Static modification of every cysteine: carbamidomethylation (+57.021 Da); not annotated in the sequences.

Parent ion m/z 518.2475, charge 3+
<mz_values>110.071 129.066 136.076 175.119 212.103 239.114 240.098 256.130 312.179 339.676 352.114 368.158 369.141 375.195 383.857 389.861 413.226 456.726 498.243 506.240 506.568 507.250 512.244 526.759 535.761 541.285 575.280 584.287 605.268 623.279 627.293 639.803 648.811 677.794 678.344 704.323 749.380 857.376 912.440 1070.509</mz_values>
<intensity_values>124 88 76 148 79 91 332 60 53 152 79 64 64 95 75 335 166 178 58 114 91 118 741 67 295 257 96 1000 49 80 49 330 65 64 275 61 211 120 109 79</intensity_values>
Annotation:
immonium H: 110.071
immonium Y: 136.076
y1: 175.119
b2-H2O: 239.114
b2-NH3: 240.098
int PGT: 256.130
y2: 312.179
y5++: 339.676
b3-H2O: 368.158
b3-NH3: 369.141
y6++: 375.195
y10+++: 389.861
y3: 413.226
y7++: 456.726
y8-H2O++: 498.243
y8++: 507.250
precursor-H2O+++: 512.244
y9-H2O++: 526.759
y9++: 535.761
y4: 541.285
y10-H2O++: 575.280
y10++: 584.287
b6-H2O: 623.279
int PGTYAH: 627.293
y11-H2O++: 639.803
y11++: 648.811
y5: 678.344
y12-NH3++: 704.323
y6: 749.380
b8-H2O: 857.376
y7: 912.440
y9: 1070.509
Best hit: QQEPGTYAHQTHR
Confidence: 99%
Next best: nothing close
Mass error: +1.8 ppm | Intensity explained: 90% | Bonds covered: 11 of 12 | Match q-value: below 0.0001 | Source protein: Trichohyalin (TGME49_225200, S8EXC3) | Protein positions: 1400-1412 | Observed mass: 1551.721 Da | Residues the ladder does not order: none

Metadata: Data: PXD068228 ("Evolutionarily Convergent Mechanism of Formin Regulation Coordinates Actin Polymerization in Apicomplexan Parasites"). Species of origin: Toxoplasma gondii ME49. Conditions of this sample: strain: ME49; extract: in-gel tryptic digest. Enzyme: trypsin. Instrument used: Orbitrap Eclipse.